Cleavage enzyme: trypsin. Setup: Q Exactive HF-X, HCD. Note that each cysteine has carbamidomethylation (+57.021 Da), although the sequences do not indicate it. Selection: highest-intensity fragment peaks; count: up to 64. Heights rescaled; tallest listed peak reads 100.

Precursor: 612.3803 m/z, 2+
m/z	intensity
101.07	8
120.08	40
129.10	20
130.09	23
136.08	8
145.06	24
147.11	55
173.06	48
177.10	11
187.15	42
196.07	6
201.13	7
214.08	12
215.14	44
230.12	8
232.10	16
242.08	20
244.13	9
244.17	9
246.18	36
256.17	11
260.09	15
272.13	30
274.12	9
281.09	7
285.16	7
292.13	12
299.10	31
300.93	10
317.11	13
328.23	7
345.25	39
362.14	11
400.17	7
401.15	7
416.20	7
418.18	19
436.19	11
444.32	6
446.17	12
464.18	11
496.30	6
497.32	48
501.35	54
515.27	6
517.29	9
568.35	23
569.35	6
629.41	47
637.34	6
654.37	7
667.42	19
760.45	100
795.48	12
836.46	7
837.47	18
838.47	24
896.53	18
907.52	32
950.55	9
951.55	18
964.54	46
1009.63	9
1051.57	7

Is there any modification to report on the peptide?
Negative.

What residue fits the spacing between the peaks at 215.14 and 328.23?
The residue mass of leucine or isoleucine (L/I) is 113.08, which matches the gap of 113.09.

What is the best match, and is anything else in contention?
TLLTQVAPPGVK (secure)

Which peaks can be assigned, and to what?
mz,ion
101.07,Imm-Q
129.10,y1-18
130.09,y1-17
147.11,y1
187.15,a2
215.14,b2
246.18,y2
328.23,b3
496.30,y10-18^2+
497.32,y5
568.35,y6
667.42,y7
795.48,y8
896.53,y9
1009.63,y10

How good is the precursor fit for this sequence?
A theoretical m/z of 612.3715 puts the error at +14.3 ppm.

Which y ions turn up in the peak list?
y1, y2, y5, y6, y7, y8, y9 and y10.